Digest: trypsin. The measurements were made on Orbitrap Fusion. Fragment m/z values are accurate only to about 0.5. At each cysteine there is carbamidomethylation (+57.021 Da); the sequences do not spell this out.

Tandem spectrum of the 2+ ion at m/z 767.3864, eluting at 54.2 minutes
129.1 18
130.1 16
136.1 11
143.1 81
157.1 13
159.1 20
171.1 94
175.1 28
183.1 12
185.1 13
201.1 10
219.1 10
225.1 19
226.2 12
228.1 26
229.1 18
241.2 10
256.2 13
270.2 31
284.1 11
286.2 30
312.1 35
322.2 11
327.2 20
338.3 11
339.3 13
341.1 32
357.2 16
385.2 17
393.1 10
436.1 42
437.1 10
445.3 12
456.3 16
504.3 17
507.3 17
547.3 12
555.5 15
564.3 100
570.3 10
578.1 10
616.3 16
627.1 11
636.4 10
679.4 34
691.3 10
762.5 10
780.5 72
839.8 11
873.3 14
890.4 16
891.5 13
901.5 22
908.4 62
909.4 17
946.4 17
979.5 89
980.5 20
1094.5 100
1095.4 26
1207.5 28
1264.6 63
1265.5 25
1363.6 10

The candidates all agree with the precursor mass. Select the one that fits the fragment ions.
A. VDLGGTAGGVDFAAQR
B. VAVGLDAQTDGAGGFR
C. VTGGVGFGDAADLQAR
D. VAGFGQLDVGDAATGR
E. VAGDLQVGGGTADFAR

VAVGLDAQTDGAGGFR, listed as B. Matched b and y ions: 4 for A, 18 for B, 2 for C, 4 for D and 6 for E.

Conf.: 99%
Peaks accounted for: 143.1 -> a2; 157.1 -> y1-H2O; 171.1 -> b2; 175.1 -> y1; 270.2 -> b3; 322.2 -> y2; 327.2 -> b4; 436.1 -> y4; 437.1 -> y4 isotope; 507.3 -> y5; 547.3 -> y6-NH3; 564.3 -> y6; 679.4 -> y7; 780.5 -> y8; 908.4 -> y9; 909.4 -> y9 isotope; 979.5 -> y10; 980.5 -> y10 isotope; 1094.5 -> y11; 1095.4 -> y11 isotope; 1207.5 -> y12; 1264.6 -> y13; 1265.5 -> y13 isotope; 1363.6 -> y14